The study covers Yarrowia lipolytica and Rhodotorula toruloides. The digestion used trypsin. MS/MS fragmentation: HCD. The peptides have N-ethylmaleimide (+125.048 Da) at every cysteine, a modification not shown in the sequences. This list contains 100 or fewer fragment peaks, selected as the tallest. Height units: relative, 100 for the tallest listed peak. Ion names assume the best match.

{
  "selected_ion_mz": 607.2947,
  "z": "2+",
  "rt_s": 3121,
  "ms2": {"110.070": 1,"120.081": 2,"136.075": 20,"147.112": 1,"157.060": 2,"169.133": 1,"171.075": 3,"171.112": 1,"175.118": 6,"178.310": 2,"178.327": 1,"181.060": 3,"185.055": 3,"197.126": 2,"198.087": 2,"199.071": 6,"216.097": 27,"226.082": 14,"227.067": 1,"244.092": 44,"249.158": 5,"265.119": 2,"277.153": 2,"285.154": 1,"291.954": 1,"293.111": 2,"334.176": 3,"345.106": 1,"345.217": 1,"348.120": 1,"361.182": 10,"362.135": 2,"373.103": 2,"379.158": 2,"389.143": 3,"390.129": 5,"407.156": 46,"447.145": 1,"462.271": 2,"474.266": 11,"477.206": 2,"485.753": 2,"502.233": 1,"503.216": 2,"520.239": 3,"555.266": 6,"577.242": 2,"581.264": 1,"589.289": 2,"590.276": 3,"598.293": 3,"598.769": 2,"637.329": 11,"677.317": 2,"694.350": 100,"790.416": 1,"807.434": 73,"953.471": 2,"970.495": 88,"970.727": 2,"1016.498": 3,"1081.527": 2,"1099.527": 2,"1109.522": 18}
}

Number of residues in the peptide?
Number of residues: 10.

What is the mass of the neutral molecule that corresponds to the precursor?
1212.575 Da, the result of (m/z minus 1.00728) times 2.

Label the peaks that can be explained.
175.118 (y(1) +R); 361.182 (y(3) +GE); 474.266 (y(4) +L); 637.329 (y(5) +Y); 694.350 (y(6) +G); 807.434 (y(7) +L); 970.495 (y(8) +Y); 485.753 (y(8)++); 244.092 (b(2) +NE); 407.156 (b(3) +Y); 520.239 (b(4) +L); 677.317 (y(6)-NH3); 953.471 (y(8)-NH3); 1081.527 (y(9)-H2O); 226.082 (b(2)-H2O); 227.067 (b(2)-NH3); 389.143 (b(3)-H2O); 390.129 (b(3)-NH3); 502.233 (b(4)-H2O); 503.216 (b(4)-NH3); 216.097 (a(2)); 379.158 (a(3)); 598.293 (prec-H2O++); 171.112 (internal LG); 249.158 (internal YL-CO); 265.119 (internal EY-CO); 277.153 (internal YL); 293.111 (internal EY); 334.176 (internal YLG); 136.075 (Imm-Y)

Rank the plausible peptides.
NEYLGYLGER - high, 99%

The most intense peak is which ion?
The ion y(6) gives the peak at m/z 694.350; it corresponds to the last 6 residues (GYLGER), charge 1+.

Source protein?
RHTO0S03e02322g1_1 (RHTO0S_03e02322g, A0A061ATL0, Rhodotorula toruloides), residues 1159 to 1168 (not unique: other genes encoding it, 2).

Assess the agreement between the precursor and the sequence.
The mass error is -2.2 ppm, as the calculated m/z is 607.2960.

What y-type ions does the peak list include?
y1, y3, y4, y5, y6, y7 and y8.